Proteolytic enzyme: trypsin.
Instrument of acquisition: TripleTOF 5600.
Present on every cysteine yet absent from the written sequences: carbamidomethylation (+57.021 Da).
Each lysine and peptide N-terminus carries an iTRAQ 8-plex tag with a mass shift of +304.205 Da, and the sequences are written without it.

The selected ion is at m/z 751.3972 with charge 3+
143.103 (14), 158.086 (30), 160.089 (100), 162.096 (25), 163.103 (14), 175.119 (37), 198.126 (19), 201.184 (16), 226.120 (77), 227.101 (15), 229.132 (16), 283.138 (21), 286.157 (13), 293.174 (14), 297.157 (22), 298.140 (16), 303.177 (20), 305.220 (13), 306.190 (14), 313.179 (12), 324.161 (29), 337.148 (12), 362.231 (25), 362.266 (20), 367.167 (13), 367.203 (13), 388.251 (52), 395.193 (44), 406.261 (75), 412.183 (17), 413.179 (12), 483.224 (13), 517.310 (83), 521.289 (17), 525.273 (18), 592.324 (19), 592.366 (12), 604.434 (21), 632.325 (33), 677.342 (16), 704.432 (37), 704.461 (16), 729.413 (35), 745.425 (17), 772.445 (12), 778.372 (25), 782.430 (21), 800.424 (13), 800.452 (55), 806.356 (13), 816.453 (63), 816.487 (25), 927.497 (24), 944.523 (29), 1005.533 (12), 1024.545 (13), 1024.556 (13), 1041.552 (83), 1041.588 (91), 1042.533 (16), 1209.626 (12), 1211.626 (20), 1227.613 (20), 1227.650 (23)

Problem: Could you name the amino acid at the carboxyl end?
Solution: Arginine (R)

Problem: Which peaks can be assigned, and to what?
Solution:
- y1, 175.119
- y2-NH3, 286.157
- internal APQ, 297.157
- internal PEA, 298.140
- y2, 303.177
- internal PPEA, 395.193
- b1, 406.261
- internal PQGE, 412.183
- y4, 517.310
- y9²⁺, 521.289
- y5, 632.325
- b4, 729.413
- y6, 745.425
- b5-H2O, 782.430
- b5, 800.452
- y7, 816.453
- y8-NH3, 927.497
- y8, 944.523
- y9-NH3, 1024.545
- y9, 1041.552
- y11-H2O, 1209.626
- b9, 1211.626
- y11, 1227.650

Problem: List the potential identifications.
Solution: TPPEAPQGEPQALDTLQR
Certainty: near certain

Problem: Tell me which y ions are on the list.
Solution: y1, y2, y4, y5, y6, y7, y8, y9 and y11.